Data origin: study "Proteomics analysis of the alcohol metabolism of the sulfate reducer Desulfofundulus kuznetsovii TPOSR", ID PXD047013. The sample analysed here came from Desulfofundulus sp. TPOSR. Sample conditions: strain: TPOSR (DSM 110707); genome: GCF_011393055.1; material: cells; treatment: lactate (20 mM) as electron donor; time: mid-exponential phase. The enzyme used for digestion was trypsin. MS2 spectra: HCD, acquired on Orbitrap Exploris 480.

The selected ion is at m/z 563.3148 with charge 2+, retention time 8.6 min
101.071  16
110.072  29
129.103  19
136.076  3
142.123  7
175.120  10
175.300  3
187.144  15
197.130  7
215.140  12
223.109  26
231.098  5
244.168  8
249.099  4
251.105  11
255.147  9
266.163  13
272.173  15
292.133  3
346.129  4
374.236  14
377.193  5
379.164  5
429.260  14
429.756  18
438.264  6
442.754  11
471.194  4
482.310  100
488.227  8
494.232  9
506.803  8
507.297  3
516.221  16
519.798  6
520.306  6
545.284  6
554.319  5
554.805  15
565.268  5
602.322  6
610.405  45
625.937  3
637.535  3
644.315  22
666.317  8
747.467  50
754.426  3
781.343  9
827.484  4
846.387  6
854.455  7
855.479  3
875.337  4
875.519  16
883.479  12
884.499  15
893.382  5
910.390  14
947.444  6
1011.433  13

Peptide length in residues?
Its length is 9 residues.

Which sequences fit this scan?
SYQHKPIPR, very strong

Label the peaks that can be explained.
{"y1": 175.120, "y2": 272.173, "y4": 482.310, "y5": 610.405, "y6": 747.467, "y6 2+": 374.236, "y7": 875.519, "y7 2+": 438.264, "y8 2+": 519.798, "b2": 251.105, "b3": 379.164, "b4": 516.221, "b5": 644.315, "b7": 854.455, "y2-NH3": 255.147, "y7-NH3 2+": 429.756, "a2": 223.109, "a4": 488.227, "p-NH3 2+": 554.805, "int. HK": 266.163, "int. YQ": 292.133, "imm Q": 101.071, "imm H": 110.072, "imm Y": 136.076}

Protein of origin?
TldD/PmbA family protein (GFC01_07530, A0A6N7IRB3, Desulfofundulus thermobenzoicus), residues 336 to 344; number of other genes with the same peptide: 1.